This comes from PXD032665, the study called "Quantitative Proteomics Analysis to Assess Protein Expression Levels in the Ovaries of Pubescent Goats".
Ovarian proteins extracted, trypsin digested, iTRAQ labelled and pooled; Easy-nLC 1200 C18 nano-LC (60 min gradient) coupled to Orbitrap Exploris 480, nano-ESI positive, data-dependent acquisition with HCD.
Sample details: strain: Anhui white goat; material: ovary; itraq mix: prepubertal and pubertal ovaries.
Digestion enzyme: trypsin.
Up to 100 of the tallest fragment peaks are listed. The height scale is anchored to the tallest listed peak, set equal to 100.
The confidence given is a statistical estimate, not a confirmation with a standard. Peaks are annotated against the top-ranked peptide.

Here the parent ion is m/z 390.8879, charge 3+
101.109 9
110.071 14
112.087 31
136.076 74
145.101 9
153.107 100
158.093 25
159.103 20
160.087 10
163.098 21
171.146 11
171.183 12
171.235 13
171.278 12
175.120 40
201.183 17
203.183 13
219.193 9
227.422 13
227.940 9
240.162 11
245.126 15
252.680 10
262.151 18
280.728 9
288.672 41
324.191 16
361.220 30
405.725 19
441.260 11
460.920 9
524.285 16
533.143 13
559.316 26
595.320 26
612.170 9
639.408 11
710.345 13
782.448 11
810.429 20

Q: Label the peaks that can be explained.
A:
* 175.120 = y1 +R
* 262.151 = y2 +S
* 361.220 = y3 +V
* 524.285 = y4 +Y
* 595.320 = y5 +A
* 710.345 = y6 +D
* 288.672 = b2^2 +[+304.2054]-RD
* 324.191 = b3^2 +A
* 810.429 = b4 +Y
* 405.725 = b4^2
* 158.093 = y1-NH3
* 245.126 = y2-NH3
* 559.316 = b2-NH3
* 782.448 = a4
* 112.087 = Imm-R-NH3
* 136.076 = Imm-Y

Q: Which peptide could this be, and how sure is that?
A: {"[+304.2054]-RDAYVSR": "99%"}

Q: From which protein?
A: Glutathione reductase (GSR, A0A452EXH1), residues 144 to 150.

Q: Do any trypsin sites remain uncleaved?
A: The enzyme failed to cut after R1, giving a count of 1.